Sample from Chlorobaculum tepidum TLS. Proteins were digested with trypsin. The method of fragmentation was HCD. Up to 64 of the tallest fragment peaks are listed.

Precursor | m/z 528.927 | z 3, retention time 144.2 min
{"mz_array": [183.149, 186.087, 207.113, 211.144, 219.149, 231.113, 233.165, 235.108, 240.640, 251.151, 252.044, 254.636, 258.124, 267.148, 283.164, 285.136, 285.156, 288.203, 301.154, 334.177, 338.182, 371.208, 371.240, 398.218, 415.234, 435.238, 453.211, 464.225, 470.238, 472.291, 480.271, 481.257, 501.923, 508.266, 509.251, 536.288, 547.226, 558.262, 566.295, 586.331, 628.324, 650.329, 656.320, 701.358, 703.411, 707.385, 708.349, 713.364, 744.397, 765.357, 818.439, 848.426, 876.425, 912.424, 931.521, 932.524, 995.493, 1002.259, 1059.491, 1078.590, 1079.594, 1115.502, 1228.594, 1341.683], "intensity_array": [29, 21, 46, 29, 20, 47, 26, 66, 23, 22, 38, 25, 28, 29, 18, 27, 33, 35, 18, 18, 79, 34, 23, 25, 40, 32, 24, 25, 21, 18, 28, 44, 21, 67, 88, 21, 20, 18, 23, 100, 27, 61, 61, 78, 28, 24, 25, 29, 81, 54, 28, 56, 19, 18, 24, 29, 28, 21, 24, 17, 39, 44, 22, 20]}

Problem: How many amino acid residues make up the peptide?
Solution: 13 residues long.

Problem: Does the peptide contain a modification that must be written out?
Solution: Yes; oxidation on M11.

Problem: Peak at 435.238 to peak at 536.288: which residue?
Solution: Gap 101.050: threonine (T), residue mass 101.048.

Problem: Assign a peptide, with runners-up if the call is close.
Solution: QFLHFFDGGTM[Oxidation]IR (prob. 99%)

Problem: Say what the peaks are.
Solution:
288.20 y2
435.24 y3
536.29 y4
650.33 y6
765.36 y7
912.42 y8
1059.49 y9
371.24 y3-CH4SO
472.29 y4-CH4SO
586.33 y6-CH4SO
701.36 y7-CH4SO
848.43 y8-CH4SO
995.49 y9-CH4SO
258.12 b2-H2O
371.21 b3-H2O
508.27 b4-H2O
509.25 b4-NH3
254.64 b4-H2O²⁺
656.32 b5-NH3
398.22 internal FLH
547.23 internal HFFD